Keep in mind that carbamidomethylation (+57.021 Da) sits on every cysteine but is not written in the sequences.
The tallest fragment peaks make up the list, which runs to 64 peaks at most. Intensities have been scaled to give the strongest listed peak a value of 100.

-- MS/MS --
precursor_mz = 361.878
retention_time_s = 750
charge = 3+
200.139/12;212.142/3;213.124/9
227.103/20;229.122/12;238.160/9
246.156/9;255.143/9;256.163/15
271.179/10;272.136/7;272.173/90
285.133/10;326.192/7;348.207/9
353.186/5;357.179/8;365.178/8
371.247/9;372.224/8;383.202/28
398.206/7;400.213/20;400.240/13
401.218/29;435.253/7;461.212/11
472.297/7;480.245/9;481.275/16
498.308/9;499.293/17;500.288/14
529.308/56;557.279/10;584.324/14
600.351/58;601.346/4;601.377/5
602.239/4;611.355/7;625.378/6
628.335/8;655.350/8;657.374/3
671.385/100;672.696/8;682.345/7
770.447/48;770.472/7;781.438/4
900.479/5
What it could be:
- LAEVAAKEPR (99%)
Modifications: none; Matched intensity: 56%; Bond coverage: 6 of 9; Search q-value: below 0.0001; Protein: Polyribonucleotide nucleotidyltransferase (pnp, Q57A96); Location: 222-231; Species: Brucella abortus; Precursor neutral mass: 1082.612 Da; Stretches of unproven order: L1-E3, P9-R10
Peak labels:
671.385	y6
272.173	y2
600.351	y5
529.308	y4
770.447	y7
401.218	y3
383.202	y3-H2O
227.103	internal EP
200.139	internal AK
271.179	internal AAK
255.143	y2-NH3

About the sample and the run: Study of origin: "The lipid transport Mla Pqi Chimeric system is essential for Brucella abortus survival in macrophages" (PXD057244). The sample material stems from Brucella abortus. The sample: material: cell lysate; extract: Strep-tag affinity pull-down of MpcA (MagStrep XT beads). Digest: trypsin. The mass spectrometer used for acquisition was timsTOF Pro.